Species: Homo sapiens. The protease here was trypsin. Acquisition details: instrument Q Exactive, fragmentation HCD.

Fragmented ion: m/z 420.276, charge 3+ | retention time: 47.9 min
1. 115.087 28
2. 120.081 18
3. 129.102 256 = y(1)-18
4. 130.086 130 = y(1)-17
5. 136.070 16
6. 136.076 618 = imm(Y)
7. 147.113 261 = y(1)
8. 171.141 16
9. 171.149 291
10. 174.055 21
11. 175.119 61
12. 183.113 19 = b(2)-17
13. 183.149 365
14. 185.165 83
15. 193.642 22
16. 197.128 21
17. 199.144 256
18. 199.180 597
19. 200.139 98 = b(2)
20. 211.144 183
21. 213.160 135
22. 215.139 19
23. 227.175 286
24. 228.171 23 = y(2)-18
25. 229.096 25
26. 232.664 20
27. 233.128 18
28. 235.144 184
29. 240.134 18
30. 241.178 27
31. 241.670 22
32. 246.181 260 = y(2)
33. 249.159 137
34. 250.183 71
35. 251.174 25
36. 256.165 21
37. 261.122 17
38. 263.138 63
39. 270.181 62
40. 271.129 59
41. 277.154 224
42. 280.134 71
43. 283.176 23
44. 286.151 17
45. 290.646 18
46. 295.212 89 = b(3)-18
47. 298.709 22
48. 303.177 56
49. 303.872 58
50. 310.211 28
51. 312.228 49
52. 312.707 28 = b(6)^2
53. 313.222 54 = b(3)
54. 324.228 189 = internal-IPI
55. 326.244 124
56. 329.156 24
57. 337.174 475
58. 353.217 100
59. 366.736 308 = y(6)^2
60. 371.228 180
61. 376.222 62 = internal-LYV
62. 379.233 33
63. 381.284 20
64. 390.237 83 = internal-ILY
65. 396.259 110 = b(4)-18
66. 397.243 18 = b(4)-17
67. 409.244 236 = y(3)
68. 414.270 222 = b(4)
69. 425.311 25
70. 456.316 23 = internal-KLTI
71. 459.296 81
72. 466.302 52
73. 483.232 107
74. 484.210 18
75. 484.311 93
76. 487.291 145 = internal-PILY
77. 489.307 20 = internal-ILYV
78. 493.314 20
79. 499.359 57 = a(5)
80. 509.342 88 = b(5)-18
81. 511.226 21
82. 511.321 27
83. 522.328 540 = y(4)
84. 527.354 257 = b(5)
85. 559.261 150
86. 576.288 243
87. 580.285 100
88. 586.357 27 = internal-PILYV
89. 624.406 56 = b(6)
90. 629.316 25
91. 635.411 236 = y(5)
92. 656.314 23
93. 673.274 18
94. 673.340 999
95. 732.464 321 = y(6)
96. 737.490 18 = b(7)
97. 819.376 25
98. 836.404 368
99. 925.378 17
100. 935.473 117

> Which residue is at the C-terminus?
K (lysine).

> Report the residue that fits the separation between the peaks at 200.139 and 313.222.
The separation is 113.083, consistent with leucine or isoleucine (L/I) at residue mass 113.084.

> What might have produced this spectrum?
AKLTIPILYVK - 0.99

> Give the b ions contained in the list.
b2, b3, b4, b5, b6 and b7.

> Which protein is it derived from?
Glycogen synthase kinase-3 alpha (GSK3A, P49840), residues 212 to 222.

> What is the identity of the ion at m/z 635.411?
At m/z 635.411 the ion is y(5), which denotes the last 5 residues (ILYVK), charge 1+.

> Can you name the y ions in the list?
y1, y2, y3, y4, y5 and y6.